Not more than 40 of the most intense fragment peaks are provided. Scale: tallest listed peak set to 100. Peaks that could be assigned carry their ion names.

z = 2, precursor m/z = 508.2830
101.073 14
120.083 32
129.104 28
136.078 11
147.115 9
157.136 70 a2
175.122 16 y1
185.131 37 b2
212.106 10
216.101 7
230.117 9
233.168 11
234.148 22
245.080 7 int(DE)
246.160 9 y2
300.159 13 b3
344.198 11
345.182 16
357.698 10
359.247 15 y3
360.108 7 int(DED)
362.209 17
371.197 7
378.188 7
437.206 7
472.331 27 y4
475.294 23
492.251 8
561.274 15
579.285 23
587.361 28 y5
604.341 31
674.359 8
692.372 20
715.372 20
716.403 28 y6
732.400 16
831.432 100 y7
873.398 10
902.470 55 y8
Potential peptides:
#1 LADEDILAR 0.99
Mass error: +16.6 ppm; Explained intensity: 51%; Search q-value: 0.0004; Protein match: Putative transcriptional regulator (TetR/AcrR family) (BTBSAS_140046, A0A1D2L5Z2); Location: 75-83; Organism: Brochothrix thermosphacta; Measured neutral mass: 1014.551 Da; Order taken from the database: none
Looks chimeric with: KFTDSLTQEIQSK (3+), giving y1 147.115, y2 234.148, y3 362.209, y4 475.294, b4 492.251, b5 579.285, y5 604.341, b6 692.372, y6 732.400

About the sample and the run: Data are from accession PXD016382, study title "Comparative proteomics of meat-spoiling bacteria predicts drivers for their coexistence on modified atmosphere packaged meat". The sample: material: bacterial cells; medium: meat simulation medium; time: exponential growth phase. Peptides were produced with trypsin as the protease. These are HCD spectra acquired on Q Exactive HF-X.